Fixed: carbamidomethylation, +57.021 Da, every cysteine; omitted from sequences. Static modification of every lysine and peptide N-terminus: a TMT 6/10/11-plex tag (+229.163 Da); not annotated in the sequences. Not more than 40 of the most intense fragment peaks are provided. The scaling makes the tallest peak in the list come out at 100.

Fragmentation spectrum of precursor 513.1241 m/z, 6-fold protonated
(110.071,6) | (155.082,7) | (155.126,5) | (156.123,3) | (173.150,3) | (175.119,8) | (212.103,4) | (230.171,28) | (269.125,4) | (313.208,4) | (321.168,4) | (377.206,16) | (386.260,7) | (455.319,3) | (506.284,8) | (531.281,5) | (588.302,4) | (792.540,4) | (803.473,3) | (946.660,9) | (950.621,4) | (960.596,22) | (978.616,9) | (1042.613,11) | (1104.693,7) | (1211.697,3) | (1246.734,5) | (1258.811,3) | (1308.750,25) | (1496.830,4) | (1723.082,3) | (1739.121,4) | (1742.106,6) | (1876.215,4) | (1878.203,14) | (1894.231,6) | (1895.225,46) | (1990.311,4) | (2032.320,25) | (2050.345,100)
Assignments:
  110.071 immonium H
  175.119 y1+
  212.103 int. PGG
  230.171 whole tag
  269.125 int. PGGG
  377.206 b1+
  506.284 y4+
  531.281 b3+
  588.302 b4+
  803.473 int. PGGHPK
  960.596 y6+
  978.616 b6-CH4SO+
  1042.613 b6+
  1211.697 y9+
  1246.734 b10-CH4SO+
  1308.750 y10+
  1496.830 y12+
Candidate: M(+15.99)PGGPKPGGGPGLSTPGGHPKPPHR
Est. probability: 0.90
Mods: oxidation on M1 | Backbone bonds with an ion: 10 of 24 | From protein: Splicing factor, proline- and glutamine-rich (SFPQ, P23246) | Residues: 212-236 | Protein's organism: Homo sapiens | Measured neutral mass: 3072.701 Da | Order not fixed by the main ion series: P2-G3, P5-K6, P7-L13, S14-T15, G17-H19, P20-K21, P22-H24

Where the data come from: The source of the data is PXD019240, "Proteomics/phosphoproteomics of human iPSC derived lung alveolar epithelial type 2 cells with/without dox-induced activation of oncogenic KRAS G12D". The biological source of the sample is Homo sapiens. Conditions of this sample: strain: iPSC line with NKX2-1 GFP and SFTPC tdTomato reporters; material: iPSC-derived alveolar epithelial type 2 cells; genotype: doxycycline-inducible KRAS G12D in AAVS1; extract: phosphopeptide enrichment; tmt mix: doxycycline vs vehicle. Protease for the digest: trypsin. Acquired on Q Exactive HF-X. The peak lists were processed by MaxQuant, which moves fragments of known charge to their 1+ m/z.